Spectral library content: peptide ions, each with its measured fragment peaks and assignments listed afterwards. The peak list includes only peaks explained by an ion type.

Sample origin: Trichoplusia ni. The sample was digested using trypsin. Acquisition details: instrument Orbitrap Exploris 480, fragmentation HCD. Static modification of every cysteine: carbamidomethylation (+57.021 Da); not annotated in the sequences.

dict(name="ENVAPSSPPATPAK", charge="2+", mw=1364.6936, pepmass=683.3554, mz=[129.102,130.086,147.113,157.097,171.113,185.092,214.118,216.098,226.082,244.092,285.155,315.203,325.150,343.161,367.198,375.712,396.187,414.195,476.759,584.341,610.320,663.383,681.394,750.415,768.428,855.458,934.501,952.509,1023.546], intensity=[58,60,89,39,43,37,46,51,182,651,36,136,268,512,103,51,67,41,105,41,41,76,444,55,162,112,83,1000,250], ann=["y1-18","y1-17","y1","internal-PS-28","internal-VA","internal-PS","internal-NV","a2","b2-18","b2","internal-NVA","y3","b3-18","b3","internal-PPAT","y8-18^2","b4-18","b4","y10^2","y6","y13-17^2","y7-18","y7","y8-18","y8","y9","y10-18","y10","y11"])
Probability correct: 0.99

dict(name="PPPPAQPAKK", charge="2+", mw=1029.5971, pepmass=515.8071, mz=[129.102,130.086,147.113,167.118,195.112,275.208,297.193,370.227,394.207,418.753,443.298,467.280,491.262,562.300,588.316,739.447,836.499,884.503,933.553], intensity=[625,221,296,180,191,136,67,182,183,674,126,697,66,67,114,396,1000,67,195], ann=["y1-18","y1-17","y1","a2","b2","y2","internal-PAK","y7^2","internal-PPAQ","y8^2","y4","y9^2","internal-PPPAQ","internal-PPAQPA","b6","y7","y8","b9","y9"])
Probability correct: 0.99

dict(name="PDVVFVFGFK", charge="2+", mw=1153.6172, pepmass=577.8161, mz=[120.081,129.102,130.086,147.113,171.149,185.092,199.144,213.087,215.102,219.149,247.144,284.160,294.181,304.165,312.155,314.171,346.212,351.202,352.165,383.228,411.223,445.280,451.233,461.239,498.271,530.296,558.292,597.339,744.408,843.475,942.544,1057.570], intensity=[176,93,62,133,31,339,34,1000,34,60,124,53,94,39,422,92,101,215,33,57,61,23,62,91,390,31,43,178,419,343,223,323], ann=["F immonium","y1-18","y1-17","y1","internal-VV-28","a2","internal-VV","b2","internal-DV","internal-VF-28","internal-VF","a3","y2","internal-VFG","b3","internal-DVV","internal-VVF","y3","internal-FGF","a4","b4","internal-VVFV","internal-FVFG","internal-DVVF","y4","a5","b5","y5","y6","y7","y8","y9"])
Probability correct: 0.99